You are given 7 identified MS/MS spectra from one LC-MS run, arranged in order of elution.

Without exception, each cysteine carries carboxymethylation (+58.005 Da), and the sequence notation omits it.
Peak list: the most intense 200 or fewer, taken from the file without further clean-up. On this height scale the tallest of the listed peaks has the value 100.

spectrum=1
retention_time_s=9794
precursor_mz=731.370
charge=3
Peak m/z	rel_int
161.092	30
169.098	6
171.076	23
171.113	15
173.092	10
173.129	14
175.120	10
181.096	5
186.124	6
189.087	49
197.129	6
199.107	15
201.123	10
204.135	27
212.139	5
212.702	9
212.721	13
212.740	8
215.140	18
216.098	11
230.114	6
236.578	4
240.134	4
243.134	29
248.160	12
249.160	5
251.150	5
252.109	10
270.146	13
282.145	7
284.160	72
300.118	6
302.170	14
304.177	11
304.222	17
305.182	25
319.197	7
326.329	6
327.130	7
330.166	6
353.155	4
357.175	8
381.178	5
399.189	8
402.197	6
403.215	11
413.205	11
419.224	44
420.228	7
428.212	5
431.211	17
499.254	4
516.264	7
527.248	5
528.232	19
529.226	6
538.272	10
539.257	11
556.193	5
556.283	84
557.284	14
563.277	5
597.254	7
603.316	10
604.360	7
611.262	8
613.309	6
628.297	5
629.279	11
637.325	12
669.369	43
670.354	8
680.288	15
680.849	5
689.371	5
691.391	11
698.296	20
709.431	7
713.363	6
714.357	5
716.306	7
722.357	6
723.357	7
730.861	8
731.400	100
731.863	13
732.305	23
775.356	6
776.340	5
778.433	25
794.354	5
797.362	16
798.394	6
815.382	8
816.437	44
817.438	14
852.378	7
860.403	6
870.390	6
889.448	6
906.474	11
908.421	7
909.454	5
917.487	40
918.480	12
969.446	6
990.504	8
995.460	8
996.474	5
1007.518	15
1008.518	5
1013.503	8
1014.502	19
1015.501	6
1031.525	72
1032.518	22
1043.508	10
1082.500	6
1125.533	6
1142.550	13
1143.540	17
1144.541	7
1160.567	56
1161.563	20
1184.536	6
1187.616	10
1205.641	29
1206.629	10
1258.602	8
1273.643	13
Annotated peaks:
- y(12), 1205.641
- y(8), 778.433
- y(10), 1007.518
- y(3)-NH3, 302.170
- b(3), 270.146
- y(2), 248.160
- y(7), 691.391
- y(9), 906.474
- y(12)-H2O, 1187.616
- b(2), 173.092
- y(12)(2+), 603.316
- y(10)-NH3, 990.504
- y(3), 319.197
- y(6), 604.360
- b(9)-H2O, 870.390
- y(9)-NH3, 889.448
- b(10)-H2O, 969.446
- y(10) isotope, 1008.518
Possible identities:
1. ATPATEESTVPTTQSSATLATK - fairly high
Explained intensity: 11% | Observed mass: 2191.088 Da

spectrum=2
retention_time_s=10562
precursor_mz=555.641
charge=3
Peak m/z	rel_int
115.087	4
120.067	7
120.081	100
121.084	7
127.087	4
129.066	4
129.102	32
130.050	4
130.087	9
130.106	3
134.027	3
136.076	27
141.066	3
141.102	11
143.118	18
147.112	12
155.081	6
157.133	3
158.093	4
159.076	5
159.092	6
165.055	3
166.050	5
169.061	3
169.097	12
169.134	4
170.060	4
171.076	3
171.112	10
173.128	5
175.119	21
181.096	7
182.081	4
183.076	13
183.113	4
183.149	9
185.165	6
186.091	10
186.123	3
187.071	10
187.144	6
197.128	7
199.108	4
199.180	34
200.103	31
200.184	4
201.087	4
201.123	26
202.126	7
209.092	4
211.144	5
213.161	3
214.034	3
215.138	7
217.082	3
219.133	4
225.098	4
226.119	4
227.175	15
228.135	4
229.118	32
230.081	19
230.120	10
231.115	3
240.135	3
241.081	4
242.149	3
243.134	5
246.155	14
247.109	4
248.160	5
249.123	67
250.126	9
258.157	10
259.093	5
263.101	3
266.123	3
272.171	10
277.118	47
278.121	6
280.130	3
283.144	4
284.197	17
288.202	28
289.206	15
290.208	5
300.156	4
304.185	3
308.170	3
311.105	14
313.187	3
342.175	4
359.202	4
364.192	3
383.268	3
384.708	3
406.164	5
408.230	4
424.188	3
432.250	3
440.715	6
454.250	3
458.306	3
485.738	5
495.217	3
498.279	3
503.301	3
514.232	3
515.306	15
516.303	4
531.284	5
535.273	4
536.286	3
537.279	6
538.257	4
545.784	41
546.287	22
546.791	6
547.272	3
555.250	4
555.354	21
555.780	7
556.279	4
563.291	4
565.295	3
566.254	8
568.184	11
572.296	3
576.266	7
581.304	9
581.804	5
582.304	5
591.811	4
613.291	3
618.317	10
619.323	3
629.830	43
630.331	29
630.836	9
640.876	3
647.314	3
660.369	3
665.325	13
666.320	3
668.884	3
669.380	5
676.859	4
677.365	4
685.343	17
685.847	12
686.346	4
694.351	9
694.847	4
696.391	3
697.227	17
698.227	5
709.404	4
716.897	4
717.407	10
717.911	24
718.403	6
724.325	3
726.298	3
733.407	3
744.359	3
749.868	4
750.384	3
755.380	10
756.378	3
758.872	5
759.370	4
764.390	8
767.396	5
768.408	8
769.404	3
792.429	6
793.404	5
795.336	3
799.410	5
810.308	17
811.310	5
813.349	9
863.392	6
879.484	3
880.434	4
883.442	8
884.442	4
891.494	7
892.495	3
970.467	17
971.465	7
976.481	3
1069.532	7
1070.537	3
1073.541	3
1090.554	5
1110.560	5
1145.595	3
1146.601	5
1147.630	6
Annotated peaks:
- b(2), 200.103
- y(1), 175.119
- y(9), 970.467
- y(2), 246.155
- b(2)-NH3, 183.076
- y(6), 618.317
- y(7), 755.380
- y(8), 883.442
- y(9) isotope, 971.465
- y(10), 1069.532
- y(5), 531.284
- y(9)(2+), 485.738
- y(13)(2+) isotope, 677.365
- y(10)(2+), 535.273
- y(13)(2+), 676.859
- y(11)(2+), 591.811
- y(8) isotope, 884.442
- y(1)-NH3, 158.093
- b(3), 313.187
- y(10) isotope, 1070.537
- y(7) isotope, 756.378
- y(14)(2+), 733.407
- y(6) isotope, 619.323
Possible identities:
1. AQLGILVSQHSGVEAR - fairly high
Explained intensity: 11% | Observed mass: 1663.901 Da

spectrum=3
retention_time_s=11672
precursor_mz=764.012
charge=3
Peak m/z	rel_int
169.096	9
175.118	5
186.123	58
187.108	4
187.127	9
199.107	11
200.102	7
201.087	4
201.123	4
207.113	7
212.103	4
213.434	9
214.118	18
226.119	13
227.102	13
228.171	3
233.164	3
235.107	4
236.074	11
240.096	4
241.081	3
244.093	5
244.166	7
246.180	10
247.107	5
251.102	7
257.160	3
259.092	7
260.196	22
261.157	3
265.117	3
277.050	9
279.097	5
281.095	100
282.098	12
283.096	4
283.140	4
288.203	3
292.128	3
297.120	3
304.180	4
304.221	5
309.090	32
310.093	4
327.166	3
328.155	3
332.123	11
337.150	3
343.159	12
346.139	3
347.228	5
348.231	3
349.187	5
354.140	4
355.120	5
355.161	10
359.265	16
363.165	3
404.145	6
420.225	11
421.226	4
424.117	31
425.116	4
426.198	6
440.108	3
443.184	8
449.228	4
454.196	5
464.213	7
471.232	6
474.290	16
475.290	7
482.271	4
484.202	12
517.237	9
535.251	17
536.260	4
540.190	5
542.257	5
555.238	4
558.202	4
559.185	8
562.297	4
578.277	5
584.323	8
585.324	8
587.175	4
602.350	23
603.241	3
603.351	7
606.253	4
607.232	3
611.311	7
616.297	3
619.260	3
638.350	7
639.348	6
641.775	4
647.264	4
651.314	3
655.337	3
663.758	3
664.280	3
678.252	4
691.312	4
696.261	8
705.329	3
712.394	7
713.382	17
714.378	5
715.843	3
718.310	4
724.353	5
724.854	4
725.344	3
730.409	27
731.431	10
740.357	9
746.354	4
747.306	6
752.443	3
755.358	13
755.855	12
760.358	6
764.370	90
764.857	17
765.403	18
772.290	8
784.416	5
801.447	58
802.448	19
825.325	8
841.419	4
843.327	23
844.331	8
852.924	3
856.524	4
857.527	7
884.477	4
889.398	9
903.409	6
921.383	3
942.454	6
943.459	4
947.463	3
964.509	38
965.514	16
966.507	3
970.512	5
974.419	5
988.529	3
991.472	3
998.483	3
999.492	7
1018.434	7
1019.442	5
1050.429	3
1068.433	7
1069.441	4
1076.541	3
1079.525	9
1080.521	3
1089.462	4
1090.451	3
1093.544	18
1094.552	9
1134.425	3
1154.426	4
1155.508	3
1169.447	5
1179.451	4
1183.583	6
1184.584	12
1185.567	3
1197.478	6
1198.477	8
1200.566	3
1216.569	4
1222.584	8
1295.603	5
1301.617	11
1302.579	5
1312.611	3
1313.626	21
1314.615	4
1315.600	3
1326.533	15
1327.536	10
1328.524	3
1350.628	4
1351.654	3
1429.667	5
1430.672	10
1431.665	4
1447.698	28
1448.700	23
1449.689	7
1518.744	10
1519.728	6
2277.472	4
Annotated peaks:
- a(2), 281.095
- y(7), 801.447
- int(GK), 186.123
- y(8), 964.509
- b(2), 309.090
- b(3), 424.117
- y(13), 1447.698
- y(6), 730.409
- y(5), 602.350
- b(7), 843.327
- y(13) isotope, 1448.700
- y(2), 260.196
- y(7) isotope, 802.448
- y(9), 1093.544
- y(6)-NH3, 713.382
- y(3), 359.265
- y(8) isotope, 965.514
- y(4), 474.290
- b(12), 1326.533
- int(APG), 226.119
- a(2) isotope, 282.098
- int(PGAEE), 484.202
- int(QDV), 343.159
- int(YGKA), 420.225
- y(14), 1518.744
- b(12) isotope, 1327.536
- int(PGAE), 355.161
- y(13)-NH3, 1430.672
- int(CD), 277.050
- y(9) isotope, 1094.552
- int(AP), 169.096
- int(GK) isotope, 187.127
- b(7) isotope, 844.331
- a(4), 559.185
- b(11) isotope, 1198.477
- b(7)-H2O, 825.325
- int(AQQD), 443.184
- y(10), 1222.584
- b(6), 772.290
- int(DY-CO), 251.102
- y(5) isotope, 603.351
- int(YA-CO), 207.113
- b(10), 1068.433
- y(6)-H2O, 712.394
- y(4) isotope, 475.290
- int(EE), 259.092
- int(AQ), 200.102
- int(DYGK), 464.213
- b(11), 1197.478
- int(QD), 244.093
- int(YGK), 349.187
- y(13)-H2O, 1429.667
- y(13)(2+), 724.353
- int(DY), 279.097
- y(7)-NH3, 784.416
- y(12), 1350.628
- b(4), 587.175
- b(10) isotope, 1069.441
- y(13)-NH3 isotope, 1431.665
- int(YA), 235.107
- b(11)-H2O, 1179.451
- b(2) isotope, 310.093
- y(13)(2+) isotope, 724.854
- int(PGAEEY), 647.264
- int(YGKA) isotope, 421.226
- int(AE), 201.087
- b(10)-H2O, 1050.429
- y(13)-NH3(2+), 715.843
- int(EE-H2O), 241.081
- int(CDY), 440.108
- y(18)(2+), 991.472
- int(GKA), 257.160
- y(9)-NH3, 1076.541
- b(12)(2+), 663.758
- y(8)-NH3, 947.463
- int(YAQ), 363.165
Possible identities:
1. FCDYGKAPGAEEYAQQDVLK - fairly high
Explained intensity: 55% | Observed mass: 2289.014 Da

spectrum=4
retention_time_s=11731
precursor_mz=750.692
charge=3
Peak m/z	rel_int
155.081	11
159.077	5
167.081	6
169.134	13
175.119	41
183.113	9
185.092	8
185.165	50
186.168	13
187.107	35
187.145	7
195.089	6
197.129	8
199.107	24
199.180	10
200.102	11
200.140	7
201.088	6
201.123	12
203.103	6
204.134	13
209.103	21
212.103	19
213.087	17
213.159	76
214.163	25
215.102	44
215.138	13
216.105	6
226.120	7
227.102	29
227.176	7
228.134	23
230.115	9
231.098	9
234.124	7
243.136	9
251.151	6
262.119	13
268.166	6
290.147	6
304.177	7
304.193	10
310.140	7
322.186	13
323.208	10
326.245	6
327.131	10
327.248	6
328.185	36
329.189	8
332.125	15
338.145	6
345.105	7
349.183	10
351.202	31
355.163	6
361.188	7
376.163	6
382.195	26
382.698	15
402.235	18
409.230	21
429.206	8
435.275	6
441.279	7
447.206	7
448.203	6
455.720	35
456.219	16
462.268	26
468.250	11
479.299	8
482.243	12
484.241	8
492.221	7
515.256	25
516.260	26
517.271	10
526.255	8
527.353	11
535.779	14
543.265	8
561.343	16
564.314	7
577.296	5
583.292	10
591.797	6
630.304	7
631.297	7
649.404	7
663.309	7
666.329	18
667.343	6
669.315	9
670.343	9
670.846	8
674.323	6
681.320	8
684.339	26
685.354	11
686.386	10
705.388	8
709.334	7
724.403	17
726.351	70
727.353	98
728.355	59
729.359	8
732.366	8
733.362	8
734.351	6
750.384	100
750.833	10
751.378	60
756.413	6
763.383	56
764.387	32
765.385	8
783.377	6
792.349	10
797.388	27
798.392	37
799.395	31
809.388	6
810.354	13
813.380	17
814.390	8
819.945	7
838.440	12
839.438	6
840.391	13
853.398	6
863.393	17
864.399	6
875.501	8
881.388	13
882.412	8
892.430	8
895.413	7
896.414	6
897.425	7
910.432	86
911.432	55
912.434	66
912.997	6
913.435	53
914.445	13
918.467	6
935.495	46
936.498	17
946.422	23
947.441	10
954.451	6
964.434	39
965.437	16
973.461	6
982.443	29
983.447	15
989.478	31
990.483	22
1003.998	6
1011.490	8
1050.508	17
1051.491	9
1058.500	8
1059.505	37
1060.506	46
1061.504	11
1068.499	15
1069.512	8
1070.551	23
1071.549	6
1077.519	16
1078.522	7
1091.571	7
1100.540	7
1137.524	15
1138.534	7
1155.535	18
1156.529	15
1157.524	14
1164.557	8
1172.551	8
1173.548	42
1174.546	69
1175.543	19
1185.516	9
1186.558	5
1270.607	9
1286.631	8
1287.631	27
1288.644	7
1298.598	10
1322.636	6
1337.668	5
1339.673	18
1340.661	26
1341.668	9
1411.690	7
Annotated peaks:
- y(8), 910.432
- b(9)-H2O, 964.434
- y(2)-NH3, 187.107
- y(8)(2+), 455.720
- y(3), 351.202
- b(9), 982.443
- y(6), 684.339
- y(6)-H2O, 666.329
- y(11), 1155.535
- b(8)-H2O, 863.393
- b(2)-H2O, 213.087
- y(7), 813.380
- b(9)-H2O isotope, 965.437
- b(10)-H2O, 1077.519
- y(8)(2+) isotope, 456.219
- y(11) isotope, 1156.529
- y(11)-H2O, 1137.524
- y(10), 1068.499
- b(9) isotope, 983.447
- y(11) 2nd isotope, 1157.524
- b(8), 881.388
- y(2), 204.134
- b(7), 810.354
- y(4), 482.243
- b(7)-H2O, 792.349
- y(5), 583.292
- b(2), 231.098
- y(9), 1011.490
- y(8)-H2O, 892.430
- y(7) isotope, 814.390
- b(11)-H2O, 1164.557
- b(5)-H2O, 526.255
- y(10) isotope, 1069.512
- b(6), 681.320
- y(8)-NH3(2+), 447.206
- y(11)-H2O isotope, 1138.534
- b(10)-H2O isotope, 1078.522
- b(6)-H2O, 663.309
- b(8)-H2O isotope, 864.399
- a(2), 203.103
- a(9), 954.451
- int(EAH), 338.145
- a(8), 853.398
Possible identities:
1. ETLEAHEATISGTPETTMFGK - high
Explained intensity: 20% | Observed mass: 2249.054 Da
Likely co-fragmented peptide: VLINFNAPNPQDR (2+), giving y(1) 175.119, b(2) 213.159, y(2) 290.147, b(3) 326.245, y(4) 515.256, y(6) 726.351, y(7) 797.388, y(8) 911.432, y(9) 1058.500

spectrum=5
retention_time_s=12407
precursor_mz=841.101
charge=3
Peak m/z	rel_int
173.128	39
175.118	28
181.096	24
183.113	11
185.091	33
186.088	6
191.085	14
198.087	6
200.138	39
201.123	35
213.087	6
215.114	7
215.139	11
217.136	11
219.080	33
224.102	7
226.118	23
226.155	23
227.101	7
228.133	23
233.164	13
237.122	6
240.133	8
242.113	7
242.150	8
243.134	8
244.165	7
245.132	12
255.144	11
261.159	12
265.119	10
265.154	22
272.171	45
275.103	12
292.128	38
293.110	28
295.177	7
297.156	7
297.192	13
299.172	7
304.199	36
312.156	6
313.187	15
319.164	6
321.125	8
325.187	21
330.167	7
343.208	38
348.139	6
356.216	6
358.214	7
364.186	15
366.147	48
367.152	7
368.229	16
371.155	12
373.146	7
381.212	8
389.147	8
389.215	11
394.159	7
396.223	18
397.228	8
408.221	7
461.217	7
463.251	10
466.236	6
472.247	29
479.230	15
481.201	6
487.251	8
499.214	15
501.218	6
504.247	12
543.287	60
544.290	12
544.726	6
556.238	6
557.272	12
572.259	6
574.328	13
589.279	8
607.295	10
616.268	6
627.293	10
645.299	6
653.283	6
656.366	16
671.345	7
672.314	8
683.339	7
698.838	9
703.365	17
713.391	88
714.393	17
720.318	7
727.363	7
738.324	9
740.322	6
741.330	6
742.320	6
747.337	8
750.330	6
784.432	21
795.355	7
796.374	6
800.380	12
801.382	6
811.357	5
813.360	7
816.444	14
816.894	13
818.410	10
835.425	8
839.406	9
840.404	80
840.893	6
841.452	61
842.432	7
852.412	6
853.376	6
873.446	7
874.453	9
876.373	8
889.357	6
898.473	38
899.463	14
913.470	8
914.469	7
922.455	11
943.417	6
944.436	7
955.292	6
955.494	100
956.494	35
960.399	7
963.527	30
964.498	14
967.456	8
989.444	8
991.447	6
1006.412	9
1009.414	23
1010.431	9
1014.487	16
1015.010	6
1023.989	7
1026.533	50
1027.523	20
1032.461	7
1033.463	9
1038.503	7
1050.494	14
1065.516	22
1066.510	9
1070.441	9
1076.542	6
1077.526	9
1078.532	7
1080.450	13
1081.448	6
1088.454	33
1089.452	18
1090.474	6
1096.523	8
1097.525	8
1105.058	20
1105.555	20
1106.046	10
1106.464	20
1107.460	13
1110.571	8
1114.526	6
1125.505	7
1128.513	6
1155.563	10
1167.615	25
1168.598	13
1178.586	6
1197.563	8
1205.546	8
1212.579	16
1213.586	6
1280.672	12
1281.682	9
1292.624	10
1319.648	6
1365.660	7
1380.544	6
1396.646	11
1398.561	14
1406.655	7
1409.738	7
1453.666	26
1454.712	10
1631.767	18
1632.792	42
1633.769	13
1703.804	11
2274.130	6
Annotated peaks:
- b(2), 185.091
- y(8), 963.527
- y(1), 175.118
- y(10), 1167.615
- y(20)(2+), 1105.058
- y(20)(2+) isotope, 1105.555
- y(6), 703.365
- b(3), 313.187
- y(7), 816.444
- y(5), 574.328
- y(11), 1280.672
- y(14)-NH3(2+), 818.410
- y(11) isotope, 1281.682
- b(10)-NH3, 967.456
- y(20)-NH3(2+), 1096.523
- p-NH3(3+), 835.425
- y(9), 1110.571
- y(12), 1409.738
- b(3)-H2O, 295.177
Possible identities:
1. SPKPGPAPHDQELGFFLETGLQR - fairly high
Explained intensity: 10% | Observed mass: 2520.281 Da
Likely co-fragmented peptide: SMFLQMGTTAGPSGEAGGGAGLAEAPR (3+), giving b(2) 219.080, y(2) 272.171, y(3) 343.208, b(3) 366.147, y(4) 472.247, b(4) 479.230, y(5) 543.287, y(6) 656.366, y(7) 713.391, b(6) 738.324, y(8) 784.432, b(7) 795.355, y(9) 841.452, y(10) 898.473, y(11) 955.494, y(12) 1026.533, b(11) 1125.505

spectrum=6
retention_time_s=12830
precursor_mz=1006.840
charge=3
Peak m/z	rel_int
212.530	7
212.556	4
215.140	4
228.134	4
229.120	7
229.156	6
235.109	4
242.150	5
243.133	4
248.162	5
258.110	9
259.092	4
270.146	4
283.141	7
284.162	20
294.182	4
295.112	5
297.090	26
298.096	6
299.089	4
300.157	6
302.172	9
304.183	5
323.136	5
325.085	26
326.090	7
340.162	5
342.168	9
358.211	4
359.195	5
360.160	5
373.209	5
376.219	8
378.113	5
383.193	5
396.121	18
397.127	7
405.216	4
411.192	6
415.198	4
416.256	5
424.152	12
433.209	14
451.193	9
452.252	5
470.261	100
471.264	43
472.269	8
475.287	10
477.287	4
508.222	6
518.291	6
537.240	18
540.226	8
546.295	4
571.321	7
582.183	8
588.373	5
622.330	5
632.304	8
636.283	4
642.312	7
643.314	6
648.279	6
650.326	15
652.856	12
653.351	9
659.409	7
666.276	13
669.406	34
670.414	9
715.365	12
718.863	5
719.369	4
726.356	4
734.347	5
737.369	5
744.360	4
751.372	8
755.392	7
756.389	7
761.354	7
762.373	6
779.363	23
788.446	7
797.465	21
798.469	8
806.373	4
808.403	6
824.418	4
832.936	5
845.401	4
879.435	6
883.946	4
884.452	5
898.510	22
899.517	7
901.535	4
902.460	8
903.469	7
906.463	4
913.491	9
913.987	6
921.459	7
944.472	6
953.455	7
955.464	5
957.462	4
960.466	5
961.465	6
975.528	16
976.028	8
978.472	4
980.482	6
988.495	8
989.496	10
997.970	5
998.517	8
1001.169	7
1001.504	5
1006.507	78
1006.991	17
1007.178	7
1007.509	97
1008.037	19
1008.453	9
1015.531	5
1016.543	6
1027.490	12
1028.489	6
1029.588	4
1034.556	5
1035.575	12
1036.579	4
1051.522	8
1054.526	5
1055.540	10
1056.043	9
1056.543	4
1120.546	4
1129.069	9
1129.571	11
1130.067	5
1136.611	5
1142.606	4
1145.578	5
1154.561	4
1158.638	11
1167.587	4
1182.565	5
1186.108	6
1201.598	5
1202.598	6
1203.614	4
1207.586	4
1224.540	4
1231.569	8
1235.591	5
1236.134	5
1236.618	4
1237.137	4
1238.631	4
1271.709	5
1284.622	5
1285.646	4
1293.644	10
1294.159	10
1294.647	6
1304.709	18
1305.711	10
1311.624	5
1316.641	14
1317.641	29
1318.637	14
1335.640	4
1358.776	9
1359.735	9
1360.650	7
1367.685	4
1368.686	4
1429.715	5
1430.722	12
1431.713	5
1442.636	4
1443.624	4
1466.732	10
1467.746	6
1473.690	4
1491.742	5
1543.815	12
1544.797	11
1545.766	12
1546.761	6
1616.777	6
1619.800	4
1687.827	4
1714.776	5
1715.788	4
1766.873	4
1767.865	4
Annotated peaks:
- y(6), 669.406
- y(8), 898.510
- y(7), 797.465
- b(3)-H2O, 284.162
- y(12), 1304.709
- b(4), 433.209
- y(9), 1035.575
- y(12)(2+), 652.856
- y(20)(2+) isotope, 1129.571
- y(12) isotope, 1305.711
- y(18)-H2O(2+), 989.496
- y(23)(2+), 1293.644
- y(19)(2+), 1055.540
- y(19)(2+) isotope, 1056.043
- y(20)(2+), 1129.069
- b(3), 302.172
- y(6) isotope, 670.414
- y(7) isotope, 798.469
- y(18)(2+), 998.517
- p-NH3(3+), 1001.169
- int(QPG), 283.141
- y(8) isotope, 899.517
- y(9)(2+), 518.291
- b(7), 762.373
- b(15), 1714.776
- y(10), 1136.611
- p-NH3(3+) isotope, 1001.504
- y(3), 416.256
- y(16)(2+) isotope, 884.452
- int(THT), 340.162
- y(14)-NH3(2+), 737.369
- y(22)(2+), 1236.134
- b(11)-NH3, 1235.591
- y(20)(2+) 2nd isotope, 1130.067
- y(23)-H2O(2+), 1284.622
- int(LMD), 360.160
- b(15) isotope, 1715.788
- y(16) isotope, 1767.865
- y(16), 1766.873
- y(19)(2+) 2nd isotope, 1056.543
- a(4), 405.216
- int(PAT), 270.146
- y(20)-NH3(2+), 1120.546
- b(7)-H2O, 744.360
- y(16)(2+), 883.946
- b(4)-H2O, 415.198
- y(9) isotope, 1036.579
- y(15), 1619.800
Possible identities:
1. STLMDTLFNTKFEGEPATHTQPGVQLR - high
Explained intensity: 22% | Observed mass: 3017.498 Da

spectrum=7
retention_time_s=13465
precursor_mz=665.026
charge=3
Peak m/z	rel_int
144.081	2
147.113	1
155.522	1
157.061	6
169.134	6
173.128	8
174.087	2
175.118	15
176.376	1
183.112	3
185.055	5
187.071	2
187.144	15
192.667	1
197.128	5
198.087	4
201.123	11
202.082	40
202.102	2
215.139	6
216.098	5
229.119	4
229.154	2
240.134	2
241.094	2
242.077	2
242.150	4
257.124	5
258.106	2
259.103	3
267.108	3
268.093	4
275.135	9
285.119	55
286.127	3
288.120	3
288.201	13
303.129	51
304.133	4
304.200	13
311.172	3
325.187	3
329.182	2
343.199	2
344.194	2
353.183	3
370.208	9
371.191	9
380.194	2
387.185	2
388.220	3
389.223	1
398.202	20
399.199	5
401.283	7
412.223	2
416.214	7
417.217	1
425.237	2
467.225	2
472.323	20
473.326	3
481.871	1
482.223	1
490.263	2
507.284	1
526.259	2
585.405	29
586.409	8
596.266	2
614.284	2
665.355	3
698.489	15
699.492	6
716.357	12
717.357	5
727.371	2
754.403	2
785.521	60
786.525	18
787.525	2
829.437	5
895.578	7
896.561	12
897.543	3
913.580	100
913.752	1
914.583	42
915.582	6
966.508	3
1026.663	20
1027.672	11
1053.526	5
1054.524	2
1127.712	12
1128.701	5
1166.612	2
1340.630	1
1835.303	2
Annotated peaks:
- y(1), 175.118
- y(6), 716.357
- b(2), 201.123
- a(2), 173.128
- y(6) isotope, 717.357
- y(7), 829.437
- y(9), 1053.526
- b(2)-H2O, 183.112
- y(8), 966.508
- y(9) isotope, 1054.524
- y(10), 1166.612
- y(4), 490.263
- b(3)-H2O, 240.134
- y(13)(2+), 754.403
- b(4), 387.185
Possible identities:
1. VTGEVLDILSHLPESVER - fairly high
Explained intensity: 9% | Observed mass: 1992.056 Da

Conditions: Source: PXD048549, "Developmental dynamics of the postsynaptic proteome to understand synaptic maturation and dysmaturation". Species in the dataset: Callithrix jacchus and Mus musculus. Recorded for this sample: health: normal; time: adult; extract: postsynaptic density fraction. Proteolysis: trypsin. Which instrument and fragmentation? Q Exactive HF-X and HCD.